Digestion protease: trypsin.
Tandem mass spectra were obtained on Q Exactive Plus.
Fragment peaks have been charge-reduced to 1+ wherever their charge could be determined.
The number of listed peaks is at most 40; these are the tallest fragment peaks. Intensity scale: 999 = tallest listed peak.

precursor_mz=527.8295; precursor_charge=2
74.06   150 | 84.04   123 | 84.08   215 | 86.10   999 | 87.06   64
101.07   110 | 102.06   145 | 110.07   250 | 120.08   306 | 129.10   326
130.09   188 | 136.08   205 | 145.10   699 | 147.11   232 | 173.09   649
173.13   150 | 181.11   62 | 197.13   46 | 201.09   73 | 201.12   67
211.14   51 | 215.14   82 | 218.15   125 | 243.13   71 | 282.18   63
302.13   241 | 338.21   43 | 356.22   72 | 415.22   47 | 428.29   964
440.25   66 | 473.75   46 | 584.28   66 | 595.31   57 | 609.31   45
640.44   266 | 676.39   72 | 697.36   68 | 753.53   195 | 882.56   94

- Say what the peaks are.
  imm L/I: 86.10
y4: 428.29
a2: 145.10
b2: 173.09
y1-H2O: 129.10
y6: 640.44
b3: 302.13
y1: 147.11
imm K-NH3: 84.08
y7: 753.53
y1-NH3: 130.09
a1: 74.06
imm E: 102.06
y2: 218.15
imm E-H2O: 84.04
y8: 882.56
int EL-CO: 215.14
int AE: 201.09
int ELL: 356.22
int EL: 243.13
y2-NH3: 201.12
int PLA: 282.18
int PL: 211.14
b4: 415.22
int VP: 197.13
int ELL-H2O: 338.21

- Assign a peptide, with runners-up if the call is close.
  1. TAELLVPLAK (99%)

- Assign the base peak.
  What appears at m/z 86.10 is imm L/I, namely the immonium ion of leucine or isoleucine.

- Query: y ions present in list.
  y1, y2, y4, y6, y7 and y8.